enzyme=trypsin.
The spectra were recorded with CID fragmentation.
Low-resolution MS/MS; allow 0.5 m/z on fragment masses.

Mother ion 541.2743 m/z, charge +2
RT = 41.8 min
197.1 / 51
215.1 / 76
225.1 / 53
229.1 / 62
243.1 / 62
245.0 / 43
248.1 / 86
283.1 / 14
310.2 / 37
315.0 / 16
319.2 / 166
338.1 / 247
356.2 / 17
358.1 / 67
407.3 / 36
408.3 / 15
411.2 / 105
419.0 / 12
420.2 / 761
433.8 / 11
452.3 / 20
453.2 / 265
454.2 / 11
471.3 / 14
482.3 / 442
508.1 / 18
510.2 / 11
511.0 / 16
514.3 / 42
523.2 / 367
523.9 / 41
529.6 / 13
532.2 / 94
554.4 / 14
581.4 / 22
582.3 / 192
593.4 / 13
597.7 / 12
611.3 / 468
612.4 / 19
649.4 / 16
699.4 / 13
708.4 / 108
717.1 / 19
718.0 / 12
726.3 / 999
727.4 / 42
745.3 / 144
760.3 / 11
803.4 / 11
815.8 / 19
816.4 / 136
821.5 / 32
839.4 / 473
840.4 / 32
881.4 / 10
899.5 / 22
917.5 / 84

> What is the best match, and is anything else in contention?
{"EILDEYATK": "99%"}

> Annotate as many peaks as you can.
248.1 y2, 319.2 y3, 482.3 y4, 611.3 y5, 726.3 y6, 839.4 y7, 420.2 y7²⁺, 243.1 b2, 708.4 y6-H2O, 821.5 y7-H2O, 411.2 y7-H2O²⁺, 225.1 b2-H2O, 338.1 b3-H2O, 453.2 b4-H2O, 582.3 b5-H2O, 745.3 b6-H2O, 816.4 b7-H2O, 917.5 b8-H2O, 215.1 a2, 532.2 p-H2O²⁺, 454.2 b4-H2O M+1, 612.4 y5 M+1, 727.4 y6 M+1, 840.4 y7 M+1

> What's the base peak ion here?
Identity of m/z 726.3: y6 - the last 6 residues (DEYATK), charge 1+.

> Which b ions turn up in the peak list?
b2.

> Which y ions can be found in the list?
y2, y3, y4, y5, y6 and y7.

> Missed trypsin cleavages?
Zero.